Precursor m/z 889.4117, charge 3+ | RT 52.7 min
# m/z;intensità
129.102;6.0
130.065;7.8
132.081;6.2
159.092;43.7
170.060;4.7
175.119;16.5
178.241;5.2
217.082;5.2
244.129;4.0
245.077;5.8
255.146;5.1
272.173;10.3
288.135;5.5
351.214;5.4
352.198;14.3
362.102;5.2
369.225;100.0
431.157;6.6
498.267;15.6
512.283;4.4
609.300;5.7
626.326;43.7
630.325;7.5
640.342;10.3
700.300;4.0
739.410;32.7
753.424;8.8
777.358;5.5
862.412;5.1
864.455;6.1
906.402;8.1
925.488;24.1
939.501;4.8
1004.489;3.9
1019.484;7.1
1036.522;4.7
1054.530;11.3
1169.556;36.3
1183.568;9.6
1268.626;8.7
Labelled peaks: {"y3": 369.225, "imm(W)": 159.092, "y5": 626.326, "y9": 1169.556, "y6": 739.410, "y7": 925.488, "y1": 175.119, "y4": 498.267, "y3-NH3": 352.198, "y8": 1054.530, "y2": 272.173, "y10": 1268.626, "b7": 906.402, "b5": 630.325, "b8": 1019.484, "int(DEW)": 431.157, "int(DE)": 245.077, "y5-NH3": 609.300, "b6": 777.358, "b2": 288.135, "y3-H2O": 351.214, "int(TD)": 217.082, "y2-NH3": 255.146, "y8-H2O": 1036.522, "int(DK)": 244.129}
Top candidate: WTDKVM[+15.9949]ELM[+31.9898]DTVDEWIQEPPR
Conf.: strong, 85%
Molecular formula: C116H176N28O40S2
Monoisotopic mass: 2665.2040 Da
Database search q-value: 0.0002
Protein match: Elongation factor Tu (tuf, A0A2A6EK37)
Residues: 186-206
Observed mass: 2665.213 Da
Residues whose order the peaks leave open: W1-T2, D3-V5, M9-T11

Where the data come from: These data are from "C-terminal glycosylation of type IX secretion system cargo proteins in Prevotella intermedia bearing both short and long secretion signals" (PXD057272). Organism of origin: Prevotella intermedia ATCC 25611 = DSM 20706. Sample details: strain: ATCC 25611; medium: brain-heart infusion and tryptic soy broth with hemin, vitamin K and cysteine; time: 24 h growth. Cleaved with trypsin. MS instrument: Orbitrap Fusion Lumos.